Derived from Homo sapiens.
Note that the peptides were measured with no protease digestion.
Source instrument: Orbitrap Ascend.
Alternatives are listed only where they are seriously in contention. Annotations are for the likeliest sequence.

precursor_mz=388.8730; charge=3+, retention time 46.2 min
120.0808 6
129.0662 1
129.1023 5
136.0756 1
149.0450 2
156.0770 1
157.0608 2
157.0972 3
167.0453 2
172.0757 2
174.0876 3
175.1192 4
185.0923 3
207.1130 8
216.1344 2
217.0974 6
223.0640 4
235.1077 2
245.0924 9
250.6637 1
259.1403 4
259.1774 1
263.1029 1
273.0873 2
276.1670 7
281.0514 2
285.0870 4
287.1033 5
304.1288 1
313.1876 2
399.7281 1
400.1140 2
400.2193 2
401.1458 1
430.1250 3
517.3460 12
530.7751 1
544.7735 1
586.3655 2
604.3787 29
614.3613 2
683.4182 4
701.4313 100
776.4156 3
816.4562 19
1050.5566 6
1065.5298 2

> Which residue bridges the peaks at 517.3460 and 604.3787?
The spacing comes out at 87.0327. That corresponds to serine (S), residue mass 87.0320.

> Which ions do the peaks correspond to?
175.12 [y1 +R]; 276.17 [y2 +T]; 517.35 [y4 +KI]; 259.18 [y4^2]; 604.38 [y5 +S]; 701.43 [y6 +P]; 816.46 [y7 +D]; 1050.56 [y9 +SF]; 259.14 [y2-NH3]; 250.66 [y4-NH3^2]; 586.37 [y5-H2O]; 683.42 [y6-H2O]; 399.73 [y7-H2O^2]; 400.22 [y7-NH3^2]; 174.09 [a2]; 157.10 [int PS-CO]; 185.09 [int PS]; 207.11 [int SF-CO]; 216.13 [int SK]; 217.10 [int SF-H2O]; 235.11 [int SF]; 263.10 [int FD]; 313.19 [int PSK]; 120.08 [imm. F]

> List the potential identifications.
NSFDPSKITR, high

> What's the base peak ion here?
The ion at m/z 701.4313 is y6, corresponding to the last 6 residues (PSKITR), charge 1+.

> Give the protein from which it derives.
Centromere protein R (ITGB3BP, Q13352), residues 16 to 25.